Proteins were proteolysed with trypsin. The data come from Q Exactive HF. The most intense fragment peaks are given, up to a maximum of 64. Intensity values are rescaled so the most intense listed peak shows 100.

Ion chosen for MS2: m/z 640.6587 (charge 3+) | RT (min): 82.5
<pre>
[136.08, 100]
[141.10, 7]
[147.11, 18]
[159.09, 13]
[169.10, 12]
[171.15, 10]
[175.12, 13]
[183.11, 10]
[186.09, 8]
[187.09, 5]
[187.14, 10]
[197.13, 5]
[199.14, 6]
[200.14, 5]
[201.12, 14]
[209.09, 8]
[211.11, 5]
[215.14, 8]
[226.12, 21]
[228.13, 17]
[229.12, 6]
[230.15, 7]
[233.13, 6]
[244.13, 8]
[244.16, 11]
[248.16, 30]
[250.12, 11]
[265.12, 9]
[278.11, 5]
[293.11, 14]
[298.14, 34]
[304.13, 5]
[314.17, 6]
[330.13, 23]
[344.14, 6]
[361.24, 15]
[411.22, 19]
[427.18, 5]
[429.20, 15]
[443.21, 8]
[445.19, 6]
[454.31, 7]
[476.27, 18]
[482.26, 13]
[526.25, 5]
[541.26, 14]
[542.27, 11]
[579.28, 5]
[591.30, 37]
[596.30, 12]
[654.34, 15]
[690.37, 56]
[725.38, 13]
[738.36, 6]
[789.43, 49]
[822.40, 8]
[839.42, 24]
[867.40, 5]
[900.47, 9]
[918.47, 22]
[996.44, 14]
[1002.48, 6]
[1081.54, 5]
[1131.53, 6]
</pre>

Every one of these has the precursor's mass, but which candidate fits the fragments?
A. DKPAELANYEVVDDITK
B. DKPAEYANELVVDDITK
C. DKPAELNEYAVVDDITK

Answer: A, DKPAELANYEVVDDITK. How many b and y ions match? 16 for A, 10 for B and 11 for C.

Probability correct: 0.99
Ion assignments:
* 136.08 = imm Y
* 141.10 = internal PA-CO
* 147.11 = y1
* 169.10 = internal PA
* 171.15 = internal VV-CO
* 186.09 = internal AN
* 187.14 = internal IT-CO
* 197.13 = internal IT-H2O
* 199.14 = internal VV
* 201.12 = internal EV-CO
* 211.11 = internal EV-H2O
* 215.14 = internal IT
* 226.12 = b2-H2O
* 229.12 = internal EV
* 230.15 = y2-H2O
* 244.13 = b2
* 248.16 = y2
* 250.12 = internal NY-CO
* 265.12 = internal YE-CO
* 278.11 = internal NY
* 293.11 = internal YE
* 298.14 = internal PAE
* 314.17 = internal AEL
* 330.13 = internal VDD
* 344.14 = internal DDI
* 361.24 = y3
* 411.22 = internal PAEL
* 429.20 = internal VVDD
* 443.21 = internal EVVD
* 445.19 = internal DDIT
* 476.27 = y4
* 482.26 = internal PAELA
* 541.26 = b5
* 591.30 = y5
* 596.30 = internal PAELAN
* 654.34 = b6
* 690.37 = y6
* 725.38 = b7
* 789.43 = y7
* 822.40 = b8-NH3
* 839.42 = b8
* 900.47 = y8-H2O
* 918.47 = y8
* 1002.48 = b9
* 1081.54 = y9
* 1131.53 = b10